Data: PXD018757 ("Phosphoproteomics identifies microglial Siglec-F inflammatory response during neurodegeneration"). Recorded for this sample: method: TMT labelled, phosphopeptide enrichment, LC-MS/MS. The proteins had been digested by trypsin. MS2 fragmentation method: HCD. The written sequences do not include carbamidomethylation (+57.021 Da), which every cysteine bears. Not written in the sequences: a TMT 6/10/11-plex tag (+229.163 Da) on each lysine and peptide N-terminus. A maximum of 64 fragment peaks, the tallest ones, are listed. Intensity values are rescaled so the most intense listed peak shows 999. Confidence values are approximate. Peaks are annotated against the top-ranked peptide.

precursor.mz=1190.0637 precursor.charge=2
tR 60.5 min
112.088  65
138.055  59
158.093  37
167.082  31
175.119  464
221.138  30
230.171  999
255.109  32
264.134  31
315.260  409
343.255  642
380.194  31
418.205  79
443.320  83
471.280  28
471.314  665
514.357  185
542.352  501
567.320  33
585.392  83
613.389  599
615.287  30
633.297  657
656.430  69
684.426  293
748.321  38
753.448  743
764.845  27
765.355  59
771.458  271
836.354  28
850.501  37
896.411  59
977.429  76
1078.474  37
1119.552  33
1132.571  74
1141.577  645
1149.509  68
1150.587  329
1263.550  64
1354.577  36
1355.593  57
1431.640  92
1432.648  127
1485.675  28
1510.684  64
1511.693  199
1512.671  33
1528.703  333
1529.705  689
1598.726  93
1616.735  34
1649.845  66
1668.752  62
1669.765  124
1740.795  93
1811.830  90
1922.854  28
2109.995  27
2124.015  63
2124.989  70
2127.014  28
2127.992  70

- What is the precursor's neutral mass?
  The expression (m/z − 1.00728) × 2 evaluates to 2378.113 Da.

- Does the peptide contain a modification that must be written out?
  Yes. To report: phosphorylation on S6.

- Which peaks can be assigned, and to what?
  y1 +R at 175.119, y4 +AGD at 418.205, y6 +TN at 633.297, y7 +D at 748.321, y10 +AAS at 977.429, y11 +T at 1078.474, y12 +A at 1149.509, y13 +N at 1263.550, y15 +PA at 1431.640, y16 +P at 1528.703, b1 +I at 343.255, b2 +Q at 471.314, b3 +A at 542.352, b4 +A at 613.389, b5 +A at 684.426, y1-NH3 at 158.093, y6-H2O at 615.287, y16-H2O at 1510.684, y18-H3PO4 at 1668.752, b6-H3PO4 at 753.448, b7-H3PO4 at 850.501, a1 at 315.260, a2 at 443.320, a3 at 514.357, a4 at 585.392, a5 at 656.430, int. PPAN at 380.194, immonium R-NH3 at 112.088, cleaved tag at 230.171, y15 13C at 1432.648, y18-H3PO4 13C at 1669.765

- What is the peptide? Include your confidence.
  IQAAAS[Phospho]PPANATAASDTNAGDR (0.99)

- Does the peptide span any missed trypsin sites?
  Missed sites: 0.

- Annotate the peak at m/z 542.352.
  m/z 542.352: b3, the first 3 residues (IQA), charge 1+.